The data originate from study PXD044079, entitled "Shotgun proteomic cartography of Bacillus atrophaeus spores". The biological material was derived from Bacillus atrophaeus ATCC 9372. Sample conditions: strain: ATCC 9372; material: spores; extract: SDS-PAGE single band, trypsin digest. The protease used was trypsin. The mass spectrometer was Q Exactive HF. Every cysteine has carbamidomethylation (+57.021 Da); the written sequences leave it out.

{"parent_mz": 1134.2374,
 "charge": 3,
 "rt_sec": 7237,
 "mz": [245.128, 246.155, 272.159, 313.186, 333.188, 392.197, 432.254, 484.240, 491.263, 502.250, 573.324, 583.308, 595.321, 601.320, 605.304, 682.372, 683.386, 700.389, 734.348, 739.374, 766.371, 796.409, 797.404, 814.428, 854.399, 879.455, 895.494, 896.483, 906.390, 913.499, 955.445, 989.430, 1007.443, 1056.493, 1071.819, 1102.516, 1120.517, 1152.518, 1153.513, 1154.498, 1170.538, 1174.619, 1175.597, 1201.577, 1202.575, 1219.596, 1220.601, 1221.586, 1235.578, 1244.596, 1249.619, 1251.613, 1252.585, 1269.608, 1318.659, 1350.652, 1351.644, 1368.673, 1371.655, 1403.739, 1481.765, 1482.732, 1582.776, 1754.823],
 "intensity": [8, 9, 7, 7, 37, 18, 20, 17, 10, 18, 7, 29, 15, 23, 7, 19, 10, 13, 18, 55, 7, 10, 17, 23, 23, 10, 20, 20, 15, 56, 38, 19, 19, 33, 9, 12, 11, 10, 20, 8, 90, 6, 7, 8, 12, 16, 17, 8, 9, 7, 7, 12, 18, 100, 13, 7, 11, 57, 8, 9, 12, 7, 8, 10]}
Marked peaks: 1269.608 y12, 1170.538 y11, 1368.673 y13, 913.499 b9, 739.374 y7, 955.445 y9, 333.188 y3, 1056.493 y10, 583.308 b6-H2O, 601.320 b6, 814.428 b8, 854.399 y8, 896.483 b9-NH3, 1153.513 y11-NH3, 432.254 y4, 895.494 b9-H2O, 682.372 b7-H2O, 502.250 b5, 392.197 int(PFF), 1252.585 y12-NH3, 734.348 int(PFFVNE), 484.240 b5-H2O, 797.404 b8-NH3, 595.321 y5, 700.389 b7, 1481.765 y14, 1351.644 y13-NH3, 1152.518 y11-H2O, 491.263 int(VPFF), 796.409 b8-H2O, 1403.739 b13, 246.155 y2, 245.128 int(PF), 1244.596 y23(2+), 272.159 int(TGL), 605.304 int(PFFVN), 313.186 int(VVN), 573.324 a6, 1350.652 y13-H2O
Candidate sequences:
1. TETGLVVNVPFFVNEGDTLVVNTTDGSYVSRA (high)
Calculated mass: 3399.6834 Da
Intensity explained: 77%
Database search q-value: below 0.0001
Protein: Elongation factor P (efp, A0ABM5LYV7)
Protein positions: 154-185
Species: Bacillus atrophaeus
Measured neutral mass: 3399.690 Da